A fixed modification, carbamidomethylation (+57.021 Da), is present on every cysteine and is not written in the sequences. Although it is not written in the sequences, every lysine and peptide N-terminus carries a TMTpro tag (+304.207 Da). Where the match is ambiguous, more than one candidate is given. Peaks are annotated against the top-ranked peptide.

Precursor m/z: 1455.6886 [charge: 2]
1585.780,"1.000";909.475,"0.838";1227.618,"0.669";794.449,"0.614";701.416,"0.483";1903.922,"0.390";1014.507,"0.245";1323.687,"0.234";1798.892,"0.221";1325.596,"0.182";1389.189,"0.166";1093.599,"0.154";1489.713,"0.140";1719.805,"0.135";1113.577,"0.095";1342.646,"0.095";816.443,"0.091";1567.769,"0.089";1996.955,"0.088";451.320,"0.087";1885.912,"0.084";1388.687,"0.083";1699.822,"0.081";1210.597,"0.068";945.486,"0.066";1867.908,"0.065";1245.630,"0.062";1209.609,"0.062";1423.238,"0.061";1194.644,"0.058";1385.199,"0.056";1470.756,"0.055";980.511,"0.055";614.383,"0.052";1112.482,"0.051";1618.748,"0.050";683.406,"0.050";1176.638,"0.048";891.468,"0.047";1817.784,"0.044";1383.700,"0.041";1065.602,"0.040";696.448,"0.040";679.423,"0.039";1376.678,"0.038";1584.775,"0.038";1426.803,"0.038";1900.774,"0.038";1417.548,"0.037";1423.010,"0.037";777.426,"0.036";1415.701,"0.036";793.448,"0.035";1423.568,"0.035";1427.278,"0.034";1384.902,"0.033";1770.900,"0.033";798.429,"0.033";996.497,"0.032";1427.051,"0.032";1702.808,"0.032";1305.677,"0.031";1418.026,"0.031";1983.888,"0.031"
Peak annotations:
451.320: y1 +K
614.383: y2 +Y
701.416: y3 +S
816.443: y4 +D
945.486: y5 +E
1112.482: y6 +S(ph)
1325.596: y8 +NV
1817.784: y12
679.423: b3 +RAF
794.449: b4 +D
909.475: b5 +D
980.511: b6 +A
1093.599: b7 +I
1194.644: b8 +T
1323.687: b9 +E
1470.756: b10 +F
1585.780: b11 +D
1699.822: b12 +N
1798.892: b13 +V
683.406: y3-H2O
798.429: y4-H2O
1014.507: y6-H3PO4
1113.577: y7-H3PO4
1227.618: y8-H3PO4
1342.646: y9-H3PO4
1489.713: y10-H3PO4
1618.748: y11-H3PO4
1719.805: y12-H3PO4
1903.922: y14-H3PO4
1983.888: y14-H2O
777.426: b4-NH3
891.468: b5-H2O
1176.638: b8-H2O
1305.677: b9-H2O
1567.769: b11-H2O
1867.908: b14-H3PO4
1996.955: b15-H3PO4
1065.602: a7
1770.900: a13
First choice: RAFDDAITEFDNVS(ph)EDSYK (99%)
Modified residues: phosphorylation on S14; Monoisotopic mass: 2909.3617 Da; Precursor mass error: +0.3 ppm; Explained intensity: 84%; Source protein: 14-3-3 protein I (14-3-3I, C0H4V6); Organism: Plasmodium falciparum; Order taken from the database: R1-F3

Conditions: Source organism: Plasmodium falciparum 3D7. Sample details: strain: 3D7; material: schizonts; treatment: compound 2 for 2 h then washout for 15 min; extract: phosphopeptides (SMOAC TiO2 and Fe-NTA), high pH reversed-phase fraction; tmt mix: PKG-GFP control, pkg T695A and pkg T695E lines (rapamycin treated), 3 biological x 2 technical replicates; fraction: 4. Proteins were digested with trypsin. Instrument: Orbitrap Eclipse; fragmentation: CID.